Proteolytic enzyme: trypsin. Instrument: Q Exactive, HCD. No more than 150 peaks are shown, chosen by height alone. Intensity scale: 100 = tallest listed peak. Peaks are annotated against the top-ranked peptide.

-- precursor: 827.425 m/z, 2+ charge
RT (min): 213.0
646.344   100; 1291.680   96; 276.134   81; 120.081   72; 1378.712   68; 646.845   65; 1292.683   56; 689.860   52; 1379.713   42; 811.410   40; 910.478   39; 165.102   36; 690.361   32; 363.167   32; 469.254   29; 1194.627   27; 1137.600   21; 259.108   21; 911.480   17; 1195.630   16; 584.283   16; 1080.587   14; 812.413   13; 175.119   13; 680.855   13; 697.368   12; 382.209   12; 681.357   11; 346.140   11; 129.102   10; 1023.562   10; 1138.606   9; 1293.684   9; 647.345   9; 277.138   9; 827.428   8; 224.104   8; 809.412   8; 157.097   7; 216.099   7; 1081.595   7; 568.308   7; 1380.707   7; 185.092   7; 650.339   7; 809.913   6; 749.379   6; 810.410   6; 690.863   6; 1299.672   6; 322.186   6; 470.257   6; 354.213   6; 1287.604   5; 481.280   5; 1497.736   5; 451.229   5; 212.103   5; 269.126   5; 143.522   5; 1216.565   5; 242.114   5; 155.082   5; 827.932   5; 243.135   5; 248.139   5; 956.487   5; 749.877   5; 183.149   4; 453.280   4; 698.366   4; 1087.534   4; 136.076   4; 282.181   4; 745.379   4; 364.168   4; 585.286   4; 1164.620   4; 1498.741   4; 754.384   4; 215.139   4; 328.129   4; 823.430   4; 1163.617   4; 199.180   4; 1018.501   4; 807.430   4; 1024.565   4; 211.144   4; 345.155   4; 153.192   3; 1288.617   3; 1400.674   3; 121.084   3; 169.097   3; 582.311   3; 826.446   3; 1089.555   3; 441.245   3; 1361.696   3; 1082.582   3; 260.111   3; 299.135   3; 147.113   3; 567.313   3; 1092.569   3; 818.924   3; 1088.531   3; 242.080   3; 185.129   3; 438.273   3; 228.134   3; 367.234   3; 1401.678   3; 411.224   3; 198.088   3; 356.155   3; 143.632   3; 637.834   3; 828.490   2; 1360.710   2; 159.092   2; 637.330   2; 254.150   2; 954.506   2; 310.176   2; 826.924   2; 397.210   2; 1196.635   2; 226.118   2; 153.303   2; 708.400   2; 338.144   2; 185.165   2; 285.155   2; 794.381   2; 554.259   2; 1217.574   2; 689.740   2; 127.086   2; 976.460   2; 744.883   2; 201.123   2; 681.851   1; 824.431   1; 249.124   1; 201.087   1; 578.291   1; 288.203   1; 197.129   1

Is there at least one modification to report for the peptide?
No, nothing to report.

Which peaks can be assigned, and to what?
y1 (175.119), y2 (322.186), y3 (469.254), y4 (584.283), y5 (697.368), y6 (811.410), y7 (910.478), y8 (1023.562), y9 (1080.587), y10 (1137.600), y11 (1194.627), y12 (1291.680), y12++ (646.344), y13 (1378.712), y13++ (689.860), b2 (276.134), b3 (363.167), y6-NH3 (794.381), y12-NH3++ (637.834), y13-H2O (1360.710), y13-NH3 (1361.696), y13-H2O++ (680.855), y14-H2O++ (744.883), y14-NH3++ (745.379), b2-NH3 (259.108), b3-H2O (345.155), b3-NH3 (346.140), a2 (248.139), precursor++ (827.428), int(PG-CO) (127.086), int(PG) (155.082), int(SP-CO) (157.097), int(SP) (185.092), int(QS-H2O) (198.088), int(PGG) (212.103), int(QS) (216.099), int(SPG-H2O) (224.104), int(NL) (228.134), int(SPG) (242.114), int(PGGG) (269.126), int(GGGL) (285.155), int(SPGG) (299.135), int(PGGGL) (382.209), int(PGGGLV) (481.280), imm(F) (120.081), imm(F) M+1 (121.084), b2-NH3 M+1 (260.111), b2 M+1 (277.138), b3 M+1 (364.168), y3 M+1 (470.257), y4 M+1 (585.286), y12++ M+1 (646.845), y12++ M+2 (647.345), y13-H2O++ M+1 (681.357), y13++ M+1 (690.361), y13++ M+2 (690.863), y5 M+1 (698.366), y6 M+1 (812.413), precursor++ M+1 (827.932), y7 M+1 (911.480), y8 M+1 (1024.565), y9 M+1 (1081.595), y10 M+1 (1138.606), y11 M+1 (1195.630), y11 M+2 (1196.635), y12 M+1 (1292.683), y12 M+2 (1293.684), y13 M+1 (1379.713), y13 M+2 (1380.707)

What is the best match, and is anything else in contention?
{"FQSPGGGLVNLDFFR": 0.99}